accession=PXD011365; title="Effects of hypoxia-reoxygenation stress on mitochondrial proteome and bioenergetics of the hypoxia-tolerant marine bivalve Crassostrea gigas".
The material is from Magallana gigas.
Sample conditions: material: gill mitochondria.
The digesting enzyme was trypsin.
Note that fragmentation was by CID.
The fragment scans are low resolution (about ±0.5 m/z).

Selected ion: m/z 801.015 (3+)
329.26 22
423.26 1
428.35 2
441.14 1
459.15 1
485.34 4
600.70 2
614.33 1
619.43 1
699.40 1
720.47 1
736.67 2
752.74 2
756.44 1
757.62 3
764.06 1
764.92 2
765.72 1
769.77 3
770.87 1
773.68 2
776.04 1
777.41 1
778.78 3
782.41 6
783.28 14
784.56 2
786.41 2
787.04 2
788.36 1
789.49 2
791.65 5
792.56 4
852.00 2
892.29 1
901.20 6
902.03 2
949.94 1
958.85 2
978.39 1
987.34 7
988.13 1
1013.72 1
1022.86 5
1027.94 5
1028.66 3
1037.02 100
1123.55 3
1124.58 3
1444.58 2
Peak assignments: b18^2 = 1037.02, y3 = 329.26, b17^2 = 987.34, b18-H2O^2 = 1027.94, y10 = 1028.66, y4 = 428.35
Candidates: {"QQEVEEDQEEEAEEVDGVPGR": "very likely"}
PTMs: none
Formula: C96H149N27O45
Monoisotopic mass: 2400.0201 Da
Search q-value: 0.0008
Measured neutral mass: 2400.023 Da